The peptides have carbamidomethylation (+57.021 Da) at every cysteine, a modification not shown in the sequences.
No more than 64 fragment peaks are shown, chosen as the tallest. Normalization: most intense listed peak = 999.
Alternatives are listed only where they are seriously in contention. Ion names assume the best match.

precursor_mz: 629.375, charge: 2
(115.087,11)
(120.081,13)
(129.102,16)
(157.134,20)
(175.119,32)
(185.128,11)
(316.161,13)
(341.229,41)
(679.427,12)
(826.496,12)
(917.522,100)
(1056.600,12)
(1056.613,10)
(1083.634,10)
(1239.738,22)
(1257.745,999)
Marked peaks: 175.119 -> y1 +R, 917.522 -> y8, 185.128 -> b2 +AL, 341.229 -> b3 +R, 679.427 -> b6 +PLQ, 826.496 -> b7 +F, 1083.634 -> b10 +VSA, 316.161 -> y3-NH3, 1056.600 -> y9-NH3, 157.134 -> a2, 1257.745 -> p, 120.081 -> Imm-F
Leading candidate: ALRPLQFVSAR
Probability correct: 99%
Mods: none; Calculated monoisotopic mass: 1256.7353 Da; Share of listed intensity explained: 96%; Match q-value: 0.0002; Organism: Verticillium dahliae; Peptide ends: one end was not made by the enzyme; Order not fixed by the main ion series: A1-L2, P4-Q6, V8-A10

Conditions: The sample material stems from Verticillium dahliae JR2. enzyme=trypsin. Recorded on Q Exactive HF. Fragment peaks have been charge-reduced to 1+ wherever their charge could be determined.